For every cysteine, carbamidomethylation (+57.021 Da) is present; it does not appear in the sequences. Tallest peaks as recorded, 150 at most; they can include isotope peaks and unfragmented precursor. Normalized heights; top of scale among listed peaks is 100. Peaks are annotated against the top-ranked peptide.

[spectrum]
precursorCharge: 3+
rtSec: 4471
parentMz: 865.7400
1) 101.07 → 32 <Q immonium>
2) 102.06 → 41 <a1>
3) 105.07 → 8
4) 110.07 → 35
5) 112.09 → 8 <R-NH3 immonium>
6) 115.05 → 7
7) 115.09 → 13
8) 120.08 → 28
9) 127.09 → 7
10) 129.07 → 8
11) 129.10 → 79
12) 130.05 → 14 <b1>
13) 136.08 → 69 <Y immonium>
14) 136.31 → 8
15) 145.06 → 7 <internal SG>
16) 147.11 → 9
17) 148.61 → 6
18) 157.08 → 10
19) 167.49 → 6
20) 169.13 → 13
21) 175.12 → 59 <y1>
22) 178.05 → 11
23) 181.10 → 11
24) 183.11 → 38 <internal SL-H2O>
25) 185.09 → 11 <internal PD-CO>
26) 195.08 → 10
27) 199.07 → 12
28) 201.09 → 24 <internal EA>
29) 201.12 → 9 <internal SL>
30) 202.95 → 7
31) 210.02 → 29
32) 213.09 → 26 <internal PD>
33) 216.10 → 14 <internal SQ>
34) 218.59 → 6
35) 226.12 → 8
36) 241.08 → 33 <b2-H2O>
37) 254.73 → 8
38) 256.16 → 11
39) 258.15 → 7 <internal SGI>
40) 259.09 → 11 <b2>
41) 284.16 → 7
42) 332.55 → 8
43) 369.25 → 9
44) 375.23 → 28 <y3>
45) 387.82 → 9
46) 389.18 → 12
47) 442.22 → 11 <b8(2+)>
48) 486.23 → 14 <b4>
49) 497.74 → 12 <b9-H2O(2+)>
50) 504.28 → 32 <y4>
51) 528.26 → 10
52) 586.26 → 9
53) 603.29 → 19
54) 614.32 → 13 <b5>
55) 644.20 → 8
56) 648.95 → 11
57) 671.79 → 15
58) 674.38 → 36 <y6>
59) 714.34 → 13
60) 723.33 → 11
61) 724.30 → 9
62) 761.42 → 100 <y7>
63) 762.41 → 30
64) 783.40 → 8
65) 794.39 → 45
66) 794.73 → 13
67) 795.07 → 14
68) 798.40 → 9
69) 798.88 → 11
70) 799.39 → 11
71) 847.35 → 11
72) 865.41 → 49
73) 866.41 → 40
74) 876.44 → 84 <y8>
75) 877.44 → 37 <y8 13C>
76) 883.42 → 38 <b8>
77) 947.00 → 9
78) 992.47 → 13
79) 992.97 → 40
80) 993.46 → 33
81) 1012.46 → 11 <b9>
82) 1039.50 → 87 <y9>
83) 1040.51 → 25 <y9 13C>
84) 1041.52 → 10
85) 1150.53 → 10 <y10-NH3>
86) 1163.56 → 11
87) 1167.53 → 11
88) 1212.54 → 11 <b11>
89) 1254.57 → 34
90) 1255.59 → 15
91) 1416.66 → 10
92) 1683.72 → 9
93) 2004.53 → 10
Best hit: (+42.01)-SEARKGPDEAEESQYDSGIESLR
Confidence: 90%
Other possibilities: none found
PTMs: acetylation on the N-terminus
Molecular formula: C106H167N31O45
Theoretical neutral mass: 2594.1732 Da
Error: +9.6 ppm
Matched intensity: 50%
Protein match: NF-kappa-B inhibitor epsilon (NFKBIE, O00221)
Precursor neutral mass: 2594.198 Da
Order taken from the database: A3-R4, G6-D8, A10-E11, E12-Q14, G18-I19, S21-L22

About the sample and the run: Sample source (organism): Homo sapiens. Fragmentation: HCD.